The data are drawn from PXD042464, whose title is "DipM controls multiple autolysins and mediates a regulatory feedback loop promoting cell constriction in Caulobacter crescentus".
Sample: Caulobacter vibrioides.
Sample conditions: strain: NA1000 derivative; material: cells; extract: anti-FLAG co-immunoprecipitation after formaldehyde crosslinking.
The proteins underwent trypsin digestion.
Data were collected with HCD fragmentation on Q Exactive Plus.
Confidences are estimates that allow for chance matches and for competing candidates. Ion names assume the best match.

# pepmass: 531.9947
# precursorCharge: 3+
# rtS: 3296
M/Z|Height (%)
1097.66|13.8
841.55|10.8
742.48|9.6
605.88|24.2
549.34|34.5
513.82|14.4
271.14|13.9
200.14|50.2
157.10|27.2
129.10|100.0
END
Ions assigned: 129.10 [a(2)], 157.10 [b(2)], 271.14 [b(3)], 513.82 [y(10)^2], 549.34 [y(11)^2], 605.88 [y(12)^2], 742.48 [y(7)], 841.55 [y(8)], 1097.66 [y(11)]
Suggested sequence: GVNILANAVKVTLGPK
Probability correct: 90%
Calculated monoisotopic mass: 1592.9614 Da
Mass error: +0.6 ppm
Explained intensity: 83%
Protein's organism: Caulobacter vibrioides
Neutral mass: 1592.962 Da
Order not fixed by the main ion series: G1-V2, N7-A8, K10-K16